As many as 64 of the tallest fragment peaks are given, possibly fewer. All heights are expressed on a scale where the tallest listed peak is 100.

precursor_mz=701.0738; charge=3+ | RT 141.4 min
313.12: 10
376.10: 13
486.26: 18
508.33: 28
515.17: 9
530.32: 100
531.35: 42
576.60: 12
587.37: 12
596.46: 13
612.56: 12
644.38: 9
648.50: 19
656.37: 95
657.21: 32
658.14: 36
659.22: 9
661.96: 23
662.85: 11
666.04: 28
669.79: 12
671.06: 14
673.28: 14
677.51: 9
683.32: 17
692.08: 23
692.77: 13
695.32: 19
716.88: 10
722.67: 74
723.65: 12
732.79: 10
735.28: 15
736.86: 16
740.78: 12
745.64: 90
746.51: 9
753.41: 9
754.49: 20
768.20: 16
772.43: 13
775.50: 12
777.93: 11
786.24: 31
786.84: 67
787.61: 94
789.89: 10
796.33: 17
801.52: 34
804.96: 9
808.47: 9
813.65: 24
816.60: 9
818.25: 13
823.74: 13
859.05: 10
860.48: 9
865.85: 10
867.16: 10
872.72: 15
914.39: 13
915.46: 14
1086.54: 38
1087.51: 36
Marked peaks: 376.10 = y(1), 530.32 = y(3), 658.14 = y(4), 587.37 = b(4), 801.52 = b(6), 914.39 = b(7), 486.26 = b(8) 2+, 1086.54 = b(9), 666.04 = b(11) 2+, 722.67 = b(12) 2+, 786.84 = b(13) 2+, 753.41 = y(5)-H2O, 695.32 = precursor-H2O 3+, 531.35 = y(3) 13C, 659.22 = y(4) 13C
What it could be:
1. (+229.16)-ASAQTLLGDPFLQPGK(+229.16) [0.90]
Mods: a TMT 6/10/11-plex tag on the N-terminus and a TMT 6/10/11-plex tag on K16
Chemical formula: C90[13C]8H159N21[15N]2O27
Calculated mass: 2100.1985 Da
Intensity explained: 35%
Bond coverage: 9 of 15
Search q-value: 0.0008
Source protein: Mitogen-activated protein kinase kinase kinase 6 (MAP3K6, O95382)
Position in protein: 895-910
Observed mass: 2100.200 Da
Order taken from the database: A1-Q4, T5-L6, P10-F11, P14-G15

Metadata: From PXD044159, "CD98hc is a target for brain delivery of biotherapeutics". The sample under study is from Homo sapiens. The proteins had been digested by trypsin. Acquisition details: instrument Orbitrap Fusion, fragmentation CID. Fragment masses are of low resolution, good to about 0.5 m/z.